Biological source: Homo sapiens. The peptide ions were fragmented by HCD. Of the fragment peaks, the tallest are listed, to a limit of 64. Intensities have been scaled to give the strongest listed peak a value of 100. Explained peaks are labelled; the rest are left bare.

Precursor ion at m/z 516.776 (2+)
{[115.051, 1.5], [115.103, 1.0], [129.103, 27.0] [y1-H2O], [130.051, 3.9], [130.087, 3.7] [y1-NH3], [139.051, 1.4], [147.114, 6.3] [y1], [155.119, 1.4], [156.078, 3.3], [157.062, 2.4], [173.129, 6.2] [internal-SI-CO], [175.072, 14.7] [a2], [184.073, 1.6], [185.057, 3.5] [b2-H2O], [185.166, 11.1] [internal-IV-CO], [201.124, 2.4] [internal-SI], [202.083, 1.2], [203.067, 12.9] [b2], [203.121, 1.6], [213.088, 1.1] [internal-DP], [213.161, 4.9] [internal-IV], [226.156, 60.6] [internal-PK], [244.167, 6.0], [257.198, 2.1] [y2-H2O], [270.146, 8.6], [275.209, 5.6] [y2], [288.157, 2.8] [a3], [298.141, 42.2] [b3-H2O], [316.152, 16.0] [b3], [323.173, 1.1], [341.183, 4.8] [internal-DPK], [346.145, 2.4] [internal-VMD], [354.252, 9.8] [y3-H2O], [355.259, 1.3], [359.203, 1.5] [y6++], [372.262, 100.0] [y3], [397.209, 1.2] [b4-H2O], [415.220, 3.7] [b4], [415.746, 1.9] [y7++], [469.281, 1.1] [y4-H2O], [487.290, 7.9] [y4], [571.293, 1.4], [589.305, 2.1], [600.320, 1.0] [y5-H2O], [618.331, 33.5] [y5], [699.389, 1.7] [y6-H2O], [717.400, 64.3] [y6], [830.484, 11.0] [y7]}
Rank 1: DSIVMDPKK
Confidence: secure
Also possible: -
Mods: none
Molecular formula: C44H77N11O15S